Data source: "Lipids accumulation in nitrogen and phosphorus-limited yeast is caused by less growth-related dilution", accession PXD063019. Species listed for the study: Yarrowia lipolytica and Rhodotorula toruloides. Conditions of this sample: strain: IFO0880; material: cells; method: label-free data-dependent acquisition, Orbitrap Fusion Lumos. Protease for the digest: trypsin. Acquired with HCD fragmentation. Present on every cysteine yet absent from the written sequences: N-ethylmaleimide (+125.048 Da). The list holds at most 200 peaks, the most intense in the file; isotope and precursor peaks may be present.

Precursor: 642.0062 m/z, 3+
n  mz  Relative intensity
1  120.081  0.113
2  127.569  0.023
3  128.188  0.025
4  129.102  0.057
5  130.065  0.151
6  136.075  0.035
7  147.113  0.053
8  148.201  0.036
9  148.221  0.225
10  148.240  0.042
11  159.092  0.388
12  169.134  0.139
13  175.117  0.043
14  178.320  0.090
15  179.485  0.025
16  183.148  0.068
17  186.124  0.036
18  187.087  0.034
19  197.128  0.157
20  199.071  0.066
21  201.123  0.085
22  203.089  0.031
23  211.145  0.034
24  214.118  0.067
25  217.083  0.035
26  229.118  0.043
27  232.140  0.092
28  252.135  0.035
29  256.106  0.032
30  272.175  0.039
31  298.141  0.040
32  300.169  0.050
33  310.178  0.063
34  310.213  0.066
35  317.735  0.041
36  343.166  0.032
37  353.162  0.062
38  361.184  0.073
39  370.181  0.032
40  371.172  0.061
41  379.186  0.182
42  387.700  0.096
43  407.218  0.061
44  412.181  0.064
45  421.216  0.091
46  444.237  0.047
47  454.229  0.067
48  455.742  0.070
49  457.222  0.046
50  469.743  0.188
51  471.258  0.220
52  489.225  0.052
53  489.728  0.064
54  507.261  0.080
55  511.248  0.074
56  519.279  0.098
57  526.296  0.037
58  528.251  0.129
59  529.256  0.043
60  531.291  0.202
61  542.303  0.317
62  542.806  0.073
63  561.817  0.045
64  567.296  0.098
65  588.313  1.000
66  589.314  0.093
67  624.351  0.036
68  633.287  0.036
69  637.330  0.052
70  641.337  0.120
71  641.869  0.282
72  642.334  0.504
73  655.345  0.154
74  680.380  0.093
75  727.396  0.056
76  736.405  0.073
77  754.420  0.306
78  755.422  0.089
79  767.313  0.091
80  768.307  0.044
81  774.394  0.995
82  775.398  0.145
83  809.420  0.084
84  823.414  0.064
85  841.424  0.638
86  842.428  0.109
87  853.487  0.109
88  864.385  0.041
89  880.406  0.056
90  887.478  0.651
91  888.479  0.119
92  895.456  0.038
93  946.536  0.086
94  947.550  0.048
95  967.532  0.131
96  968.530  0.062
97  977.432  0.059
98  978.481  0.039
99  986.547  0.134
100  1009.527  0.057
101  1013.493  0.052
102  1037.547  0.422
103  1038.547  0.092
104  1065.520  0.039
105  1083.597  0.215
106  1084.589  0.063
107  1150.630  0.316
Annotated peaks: 175.117: y1 +R, 232.140: y2 +G, 361.184: y3 +E, 531.291: y5 +GI, 588.313: y6 +G, 774.394: y7 +W, 387.700: y7(2+), 887.478: y8 +L, 986.547: y9 +V, 1083.597: y10 +P, 542.303: y10(2+), 471.258: b4, 655.345: b6 +PS, 841.424: b7 +W, 421.216: b7(2+), 469.743: b8(2+) +P, 1037.547: b9 +V, 519.279: b9(2+), 1150.630: b10 +L, 379.186: y7-NH3(2+), 454.229: b4-NH3, 637.330: b6-H2O, 823.414: b7-H2O, 169.134: internal-VP-CO, 197.128: internal-VP, 201.123: internal-EV-CO, 229.118: internal-EV, 310.213: internal-PVL, 353.162: internal-PSW-H2O, 371.172: internal-PSW, 567.296: internal-PSWPV, 680.380: internal-PSWPVL, 159.092: W immonium, 542.806: y10(2+) iso1, 589.314: y6 iso1, 775.398: y7 iso1, 842.428: b7 iso1, 888.479: y8 iso1, 1038.547: b9 iso1
Putative IDs:
#1 KNEVPSWPVLWGGIEGR, 0.99
PTMs: none
Monoisotopic mass: 1923.0003 Da
Cleavages seen: 11 of 16
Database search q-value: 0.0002
Precursor neutral mass: 1922.997 Da